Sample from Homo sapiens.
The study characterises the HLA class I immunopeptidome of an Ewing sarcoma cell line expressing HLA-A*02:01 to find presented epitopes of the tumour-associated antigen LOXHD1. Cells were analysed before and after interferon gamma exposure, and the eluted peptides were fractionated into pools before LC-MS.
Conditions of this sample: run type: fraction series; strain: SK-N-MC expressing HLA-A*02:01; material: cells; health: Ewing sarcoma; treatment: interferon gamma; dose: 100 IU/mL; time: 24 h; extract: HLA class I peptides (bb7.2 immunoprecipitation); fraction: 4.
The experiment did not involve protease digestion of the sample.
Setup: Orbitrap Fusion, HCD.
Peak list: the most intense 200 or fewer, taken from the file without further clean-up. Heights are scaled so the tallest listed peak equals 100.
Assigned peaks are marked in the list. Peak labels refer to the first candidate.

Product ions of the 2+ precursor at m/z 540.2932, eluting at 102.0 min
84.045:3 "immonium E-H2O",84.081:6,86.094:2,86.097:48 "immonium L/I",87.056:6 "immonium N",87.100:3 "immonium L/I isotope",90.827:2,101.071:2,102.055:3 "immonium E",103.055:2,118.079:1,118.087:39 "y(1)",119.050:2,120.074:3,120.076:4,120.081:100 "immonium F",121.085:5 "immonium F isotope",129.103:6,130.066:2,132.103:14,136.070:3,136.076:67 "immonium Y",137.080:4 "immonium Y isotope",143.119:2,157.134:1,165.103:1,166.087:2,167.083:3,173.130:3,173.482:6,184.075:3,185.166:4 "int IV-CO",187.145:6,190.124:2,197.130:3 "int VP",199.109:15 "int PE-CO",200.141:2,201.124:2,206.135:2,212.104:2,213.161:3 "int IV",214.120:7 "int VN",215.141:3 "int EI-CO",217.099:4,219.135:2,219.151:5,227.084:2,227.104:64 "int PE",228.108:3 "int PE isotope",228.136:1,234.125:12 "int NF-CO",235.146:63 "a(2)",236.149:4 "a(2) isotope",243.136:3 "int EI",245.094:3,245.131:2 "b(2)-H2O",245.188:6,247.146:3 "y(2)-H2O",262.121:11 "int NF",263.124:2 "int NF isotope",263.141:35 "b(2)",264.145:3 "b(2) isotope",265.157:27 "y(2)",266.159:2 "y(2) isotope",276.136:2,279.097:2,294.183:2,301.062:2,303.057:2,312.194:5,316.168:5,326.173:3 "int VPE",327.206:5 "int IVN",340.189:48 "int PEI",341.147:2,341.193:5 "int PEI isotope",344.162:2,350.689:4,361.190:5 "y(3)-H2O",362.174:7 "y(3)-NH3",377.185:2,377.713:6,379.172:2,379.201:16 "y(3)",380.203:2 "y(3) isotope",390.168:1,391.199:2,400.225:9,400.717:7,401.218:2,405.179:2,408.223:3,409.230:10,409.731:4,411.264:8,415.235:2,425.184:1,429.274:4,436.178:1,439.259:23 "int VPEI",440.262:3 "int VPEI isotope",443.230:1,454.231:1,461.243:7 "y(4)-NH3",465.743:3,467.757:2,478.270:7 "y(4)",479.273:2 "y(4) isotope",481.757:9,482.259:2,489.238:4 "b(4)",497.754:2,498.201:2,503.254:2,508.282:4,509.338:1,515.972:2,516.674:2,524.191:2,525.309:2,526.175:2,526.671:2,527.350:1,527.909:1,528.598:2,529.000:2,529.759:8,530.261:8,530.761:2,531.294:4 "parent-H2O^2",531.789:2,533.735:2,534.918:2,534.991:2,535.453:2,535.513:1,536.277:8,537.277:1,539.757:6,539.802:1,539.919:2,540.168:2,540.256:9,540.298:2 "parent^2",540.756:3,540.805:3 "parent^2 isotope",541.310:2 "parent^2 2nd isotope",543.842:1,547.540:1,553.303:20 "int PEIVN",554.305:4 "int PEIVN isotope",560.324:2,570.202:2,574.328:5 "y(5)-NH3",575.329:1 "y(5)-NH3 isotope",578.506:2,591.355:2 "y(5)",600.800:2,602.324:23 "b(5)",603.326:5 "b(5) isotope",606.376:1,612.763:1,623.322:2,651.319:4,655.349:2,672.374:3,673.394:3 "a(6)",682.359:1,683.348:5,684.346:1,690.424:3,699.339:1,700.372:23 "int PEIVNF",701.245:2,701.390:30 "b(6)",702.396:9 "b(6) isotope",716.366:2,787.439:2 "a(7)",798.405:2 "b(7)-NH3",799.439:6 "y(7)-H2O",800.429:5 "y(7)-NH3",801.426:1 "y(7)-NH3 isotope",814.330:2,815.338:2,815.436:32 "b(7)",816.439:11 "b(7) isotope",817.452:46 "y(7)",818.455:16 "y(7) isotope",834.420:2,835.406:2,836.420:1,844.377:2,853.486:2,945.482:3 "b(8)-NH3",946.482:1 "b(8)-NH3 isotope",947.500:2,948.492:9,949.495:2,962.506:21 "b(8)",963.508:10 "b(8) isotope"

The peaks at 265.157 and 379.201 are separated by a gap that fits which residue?
Observed difference: 114.044. Matching residue: asparagine (N). Residue mass: 114.043.

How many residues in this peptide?
Residue count: 9.

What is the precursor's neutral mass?
The value is 1078.572 Da, the product of (m/z − 1.00728) and 2.

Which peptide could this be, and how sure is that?
YVPEIVNFV
ID confidence: firm, 99%
Could also be: -